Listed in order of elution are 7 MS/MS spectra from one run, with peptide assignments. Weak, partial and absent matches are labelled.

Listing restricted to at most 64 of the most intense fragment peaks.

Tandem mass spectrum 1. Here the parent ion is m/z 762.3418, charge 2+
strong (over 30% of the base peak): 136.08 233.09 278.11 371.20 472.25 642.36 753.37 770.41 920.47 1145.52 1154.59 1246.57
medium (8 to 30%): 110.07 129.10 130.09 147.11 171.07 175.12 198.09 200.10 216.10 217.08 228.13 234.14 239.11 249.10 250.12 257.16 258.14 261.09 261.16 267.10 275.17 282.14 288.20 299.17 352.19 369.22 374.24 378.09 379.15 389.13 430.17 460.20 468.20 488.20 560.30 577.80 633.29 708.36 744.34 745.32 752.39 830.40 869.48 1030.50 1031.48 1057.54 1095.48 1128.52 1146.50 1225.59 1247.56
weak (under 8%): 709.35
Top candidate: not identified

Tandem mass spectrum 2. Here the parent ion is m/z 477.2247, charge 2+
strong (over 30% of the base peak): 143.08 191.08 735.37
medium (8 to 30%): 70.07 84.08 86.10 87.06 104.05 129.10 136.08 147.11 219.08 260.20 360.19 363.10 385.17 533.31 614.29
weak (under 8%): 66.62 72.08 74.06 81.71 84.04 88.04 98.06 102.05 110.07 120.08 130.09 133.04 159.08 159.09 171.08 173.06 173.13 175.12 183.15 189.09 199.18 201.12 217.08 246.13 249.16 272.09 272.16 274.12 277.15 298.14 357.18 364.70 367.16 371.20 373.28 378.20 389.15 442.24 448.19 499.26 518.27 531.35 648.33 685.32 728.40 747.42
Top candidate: SMSDC(+57.02)LIK, secure, 99%
Mods: carbamidomethylation on C5
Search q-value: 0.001
From protein: Mitochondrial glutamate carrier 1 (Slc25a22, Q9D6M3)
Peak identities: K-NH3 immonium = 84.08; L/I immonium = 86.10; D immonium = 88.04; M immonium = 104.05; y1-H2O = 129.10; y1-NH3 = 130.09; C(cam) immonium = 133.04; y1 = 147.11; a2 = 191.08; b2 = 219.08; y2 = 260.20; int(SDC(+57.02)) = 363.10; y3 = 373.28; int(DC(+57.02)L) = 389.15; y4 = 533.31; y5 = 648.33; y6 = 735.37

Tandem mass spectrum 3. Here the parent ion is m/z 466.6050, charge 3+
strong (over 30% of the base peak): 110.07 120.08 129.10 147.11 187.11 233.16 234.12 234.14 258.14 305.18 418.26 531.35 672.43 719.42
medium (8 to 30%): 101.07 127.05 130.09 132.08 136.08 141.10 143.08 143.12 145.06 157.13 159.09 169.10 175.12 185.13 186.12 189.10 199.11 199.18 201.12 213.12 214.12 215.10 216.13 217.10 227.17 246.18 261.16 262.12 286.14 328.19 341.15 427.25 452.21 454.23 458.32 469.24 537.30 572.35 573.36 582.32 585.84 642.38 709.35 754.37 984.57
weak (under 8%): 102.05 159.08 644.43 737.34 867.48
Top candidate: (+57.02)-DLKPENLLLASK, uncertain, 60%; D(+57.02)LKPENLLLASK, outside chance, 5%
These differ only in where the modification sits.
Peak identities for the leading candidate: E immonium = 102.05; y1-H2O = 129.10; y1-NH3 = 130.09; a1 = 145.06; y1 = 147.11; b3-NH3(2+) = 199.11; y4-NH3(2+) = 201.12; y2-H2O = 216.13; y2 = 234.14; a2 = 258.14; b2 = 286.14; y3 = 305.18; int(PEN) = 341.15; y4 = 418.26; int(PENL) = 454.23; int(KPEN) = 469.24; y5 = 531.35; y6 = 644.43; b6-NH3 = 737.34; b6 = 754.37; y9 = 984.57

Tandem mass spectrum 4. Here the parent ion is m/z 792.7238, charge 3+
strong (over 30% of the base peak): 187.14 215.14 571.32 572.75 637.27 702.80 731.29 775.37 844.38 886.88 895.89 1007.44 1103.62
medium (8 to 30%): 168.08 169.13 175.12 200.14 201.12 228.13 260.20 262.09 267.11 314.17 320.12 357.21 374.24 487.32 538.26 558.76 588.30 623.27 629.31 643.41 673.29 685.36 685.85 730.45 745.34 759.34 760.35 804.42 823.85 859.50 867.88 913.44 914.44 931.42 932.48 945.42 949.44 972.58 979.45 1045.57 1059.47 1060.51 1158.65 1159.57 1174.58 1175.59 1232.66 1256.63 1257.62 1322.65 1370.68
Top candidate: none found

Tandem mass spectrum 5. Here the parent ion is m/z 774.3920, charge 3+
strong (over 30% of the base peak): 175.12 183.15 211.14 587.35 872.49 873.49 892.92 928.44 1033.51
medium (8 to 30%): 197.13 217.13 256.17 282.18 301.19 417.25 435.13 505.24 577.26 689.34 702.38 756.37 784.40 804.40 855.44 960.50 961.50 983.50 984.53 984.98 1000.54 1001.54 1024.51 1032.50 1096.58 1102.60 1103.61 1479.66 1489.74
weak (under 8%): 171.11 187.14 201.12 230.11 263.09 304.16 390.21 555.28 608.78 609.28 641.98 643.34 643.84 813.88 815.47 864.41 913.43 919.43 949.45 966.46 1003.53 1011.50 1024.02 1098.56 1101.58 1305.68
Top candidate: GVVPLAGTDGETTTQGLDGLLER plus a sodium ion in place of a proton (+21.982 Da), site not determined, probable, 90%
From protein: Fructose-bisphosphate aldolase C (Aldoc, P05063)
Peak identities: int(GL) = 171.11; y1 = 175.12; int(PL-CO) = 183.15; int(VP) = 197.13; int(PL) = 211.14; int(TQ) = 230.11; b3 = 256.17; int(PLA) = 282.18; y2 = 304.16; y3 = 417.25; int(PLAGTD(+21.98)) = 577.26; y5 = 587.35; y12-H2O(2+) = 643.34; y12-H2O(2+)+i = 643.84; y20(3+) = 689.34; y6 = 702.38; y15(2+) = 813.88; y7 = 815.47; y16(2+) = 864.41; y8 = 872.49; y8+i = 873.49; y17(2+) = 892.92; y18-H2O(2+) = 919.43; y18(2+) = 928.44; y19(2+) = 984.98; y9 = 1000.54; y9+i = 1001.54; y20-H2O(2+) = 1024.51; y20(2+) = 1033.51; y14 = 1489.74

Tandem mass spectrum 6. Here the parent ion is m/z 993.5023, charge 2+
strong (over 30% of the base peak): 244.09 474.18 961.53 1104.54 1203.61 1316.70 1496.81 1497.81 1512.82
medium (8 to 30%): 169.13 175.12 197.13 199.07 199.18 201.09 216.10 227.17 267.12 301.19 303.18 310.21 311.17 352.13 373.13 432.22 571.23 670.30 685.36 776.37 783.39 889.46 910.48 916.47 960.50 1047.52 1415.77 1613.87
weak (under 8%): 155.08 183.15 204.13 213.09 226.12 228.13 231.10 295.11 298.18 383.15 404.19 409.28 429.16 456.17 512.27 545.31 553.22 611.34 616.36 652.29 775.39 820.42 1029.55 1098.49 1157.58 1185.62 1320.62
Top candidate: (+57.02)-GEETPVIVGSALC(+57.02)ALEQR, favoured, 70%
Peak identities: int(PV-CO) = 169.13; y1 = 175.12; int(PV) = 197.13; int(ET-H2O) = 213.09; a2 = 216.10; int(ET) = 231.10; b2 = 244.09; int(TPV) = 298.18; y2 = 303.18; int(PVI) = 310.21; b3 = 373.13; int(PVIV) = 409.28; y3 = 432.22; b4-H2O = 456.17; b4 = 474.18; y4 = 545.31; b5-H2O = 553.22; b5 = 571.23; b6-H2O = 652.29; b6 = 670.30; y6 = 776.37; b7 = 783.39; y7 = 889.46; y8 = 960.50; y9 = 1047.52; y10 = 1104.54; y11 = 1203.61; y12 = 1316.70; y13 = 1415.77; y14 = 1512.82; y15 = 1613.87

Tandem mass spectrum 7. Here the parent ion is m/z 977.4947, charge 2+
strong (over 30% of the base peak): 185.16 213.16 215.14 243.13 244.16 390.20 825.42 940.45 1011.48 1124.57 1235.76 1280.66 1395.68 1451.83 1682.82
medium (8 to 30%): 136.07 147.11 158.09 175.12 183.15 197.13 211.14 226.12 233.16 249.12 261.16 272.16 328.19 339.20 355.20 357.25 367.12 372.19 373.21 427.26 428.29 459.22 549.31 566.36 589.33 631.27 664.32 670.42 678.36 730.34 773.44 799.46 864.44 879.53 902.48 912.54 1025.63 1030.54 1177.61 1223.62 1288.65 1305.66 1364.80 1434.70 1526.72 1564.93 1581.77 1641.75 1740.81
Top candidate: VLVDMDGVLADFEGGFLR with an M+1 precursor, secure, 99%
Mods: none
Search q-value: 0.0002
From protein: 5'(3')-deoxyribonucleotidase, mitochondrial (Nt5m, Q8VCE6)
Peak identities: y1-NH3 = 158.09; y1 = 175.12; a2 = 185.16; b2 = 213.16; int(LVD) = 328.19; b4 = 427.26; int(LVDM) = 459.22; y5 = 549.31; y6 = 678.36; b7 = 730.34; y7 = 825.42; y8 = 940.45; y9 = 1011.48; y10 = 1124.57; y12 = 1280.66; y13 = 1395.68; y14 = 1526.72; y15 = 1641.75; y16 = 1740.81

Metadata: Taxonomy: Mus musculus. Enzyme used for proteolysis: trypsin. These are HCD spectra acquired on Q Exactive Plus.